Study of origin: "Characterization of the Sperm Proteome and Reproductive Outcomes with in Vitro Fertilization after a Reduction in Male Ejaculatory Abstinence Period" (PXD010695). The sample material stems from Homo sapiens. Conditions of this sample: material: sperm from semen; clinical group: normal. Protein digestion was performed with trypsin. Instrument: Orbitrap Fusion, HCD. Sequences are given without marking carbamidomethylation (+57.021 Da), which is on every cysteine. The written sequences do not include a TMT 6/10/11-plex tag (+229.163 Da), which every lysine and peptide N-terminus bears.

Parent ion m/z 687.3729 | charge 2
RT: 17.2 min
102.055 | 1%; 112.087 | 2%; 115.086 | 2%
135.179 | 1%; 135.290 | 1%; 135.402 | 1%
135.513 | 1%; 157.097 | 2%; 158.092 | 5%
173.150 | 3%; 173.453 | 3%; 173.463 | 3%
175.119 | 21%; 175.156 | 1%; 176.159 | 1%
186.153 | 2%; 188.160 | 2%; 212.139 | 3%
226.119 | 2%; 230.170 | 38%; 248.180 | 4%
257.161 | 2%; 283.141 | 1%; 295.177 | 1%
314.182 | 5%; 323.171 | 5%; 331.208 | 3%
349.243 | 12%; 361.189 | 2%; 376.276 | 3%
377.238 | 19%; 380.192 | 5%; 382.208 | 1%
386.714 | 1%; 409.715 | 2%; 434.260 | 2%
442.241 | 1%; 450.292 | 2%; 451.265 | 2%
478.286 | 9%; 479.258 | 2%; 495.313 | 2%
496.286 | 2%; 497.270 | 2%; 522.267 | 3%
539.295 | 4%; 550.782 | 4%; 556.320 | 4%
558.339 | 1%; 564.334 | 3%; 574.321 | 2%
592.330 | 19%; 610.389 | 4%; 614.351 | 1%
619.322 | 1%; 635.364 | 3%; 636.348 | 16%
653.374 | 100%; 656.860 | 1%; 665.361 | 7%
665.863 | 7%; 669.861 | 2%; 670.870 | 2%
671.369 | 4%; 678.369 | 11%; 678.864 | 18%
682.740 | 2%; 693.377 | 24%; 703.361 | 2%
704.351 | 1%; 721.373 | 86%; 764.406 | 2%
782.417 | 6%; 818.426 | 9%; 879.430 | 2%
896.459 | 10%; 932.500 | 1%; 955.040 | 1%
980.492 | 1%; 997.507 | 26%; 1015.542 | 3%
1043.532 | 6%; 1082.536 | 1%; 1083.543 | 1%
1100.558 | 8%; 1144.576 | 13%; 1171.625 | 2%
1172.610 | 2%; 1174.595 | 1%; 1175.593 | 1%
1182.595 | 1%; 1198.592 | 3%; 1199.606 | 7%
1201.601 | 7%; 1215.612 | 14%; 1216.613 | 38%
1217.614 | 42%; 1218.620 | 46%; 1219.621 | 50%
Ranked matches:
1. FTNEPPQGVR | 0.99
Formula: C58[13C]4H97N16[15N]O18
Share of listed intensity explained: 61%
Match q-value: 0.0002
Organism: Homo sapiens
Observed mass: 1372.731 Da
Matched peaks: 653.374 y6, 721.373 b4, 230.170 cleaved tag, 997.507 y9, 693.377 a4, 175.119 y1, 377.238 b1, 592.330 b3, 678.864 precursor-NH3²⁺, 636.348 y6-NH3, 349.243 a1, 678.369 precursor-H2O²⁺, 896.459 y8, 818.426 b5, 478.286 b2, 1100.558 b8, 1043.532 b7, 782.417 y7, 158.092 y1-NH3, 314.182 y3-NH3, 323.171 PPQ internal, 380.192 PPQG internal, 539.295 y5-NH3, 556.320 y5, 331.208 y3, 1015.542 a7, 564.334 a3, 703.361 b4-H2O, 764.406 y7-H2O, 226.119 PQ internal, 479.258 PPQGV internal, 879.430 y8-NH3, 257.161 y2-NH3, 450.292 a2, 112.087 immonium R-NH3, 157.097 GV internal, 574.321 b3-H2O, 382.208 PQGV internal, 1182.595 b9-NH3, 283.141 PQG internal, 704.351 b4-NH3, 442.241 y4-NH3, 102.055 immonium E